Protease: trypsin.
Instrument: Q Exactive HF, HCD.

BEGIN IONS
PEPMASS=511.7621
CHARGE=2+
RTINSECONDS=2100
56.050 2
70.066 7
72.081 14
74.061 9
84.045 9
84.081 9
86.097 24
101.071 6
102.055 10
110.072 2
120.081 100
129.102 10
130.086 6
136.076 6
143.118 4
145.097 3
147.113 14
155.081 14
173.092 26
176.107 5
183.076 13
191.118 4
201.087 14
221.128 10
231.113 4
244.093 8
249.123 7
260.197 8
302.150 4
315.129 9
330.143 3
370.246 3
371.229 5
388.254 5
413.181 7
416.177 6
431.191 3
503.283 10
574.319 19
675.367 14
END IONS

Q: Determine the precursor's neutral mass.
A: In daltons, 1021.510, from (m/z − 1.00728) × 2.

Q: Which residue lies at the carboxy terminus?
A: K, that is, lysine.

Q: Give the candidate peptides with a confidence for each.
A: EAFTADQIK
Estimated confidence: very strong

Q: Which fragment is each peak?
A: 74.061 immonium T, 84.045 immonium E-H2O, 84.081 immonium K-NH3, 86.097 immonium L/I, 101.071 immonium Q, 102.055 a1, 120.081 immonium F, 129.102 y1-H2O, 130.086 y1-NH3, 147.113 y1, 173.092 a2, 183.076 b2-H2O, 201.087 b2, 221.128 int(FT-CO), 231.113 int(FT-H2O), 244.093 int(DQ), 249.123 int(FT), 260.197 y2, 315.129 int(ADQ), 330.143 b3-H2O, 370.246 y3-H2O, 371.229 y3-NH3, 388.254 y3, 416.177 int(TADQ), 431.191 b4-H2O, 503.283 y4, 574.319 y5, 675.367 y6

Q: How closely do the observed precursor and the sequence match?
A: The error is +1.6 ppm, given a calculated m/z of 511.7613.

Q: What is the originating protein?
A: Peptide ABC transporter ATPase (FTRO_0050440, A0A3F3GZX4), residues 329 to 337 (other genes whose proteins hold it: 1).

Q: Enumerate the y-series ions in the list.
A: y1, y2, y3, y4, y5 and y6.